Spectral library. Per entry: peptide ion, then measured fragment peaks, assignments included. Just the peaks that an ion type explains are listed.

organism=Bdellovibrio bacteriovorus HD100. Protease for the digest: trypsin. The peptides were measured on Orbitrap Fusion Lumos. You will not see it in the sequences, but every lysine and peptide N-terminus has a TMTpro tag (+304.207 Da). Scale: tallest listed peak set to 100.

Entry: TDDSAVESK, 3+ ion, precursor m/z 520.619
201.123|6 int(VE-CO);226.163|3 y1(2+);229.118|5 int(VE);269.679|8 y2(2+);305.214|15 intact tag;406.262|10 b1;451.320|54 y1;538.352|73 y2
636.316|32 b3;649.382|16 y3-H2O;667.394|50 y3;695.350|4 a4;705.336|45 b4-H2O;723.347|58 b4;766.388|26 a5;776.373|14 b5-H2O
794.384|100 b5;865.452|3 a6;893.454|7 b6
ID confidence: 99%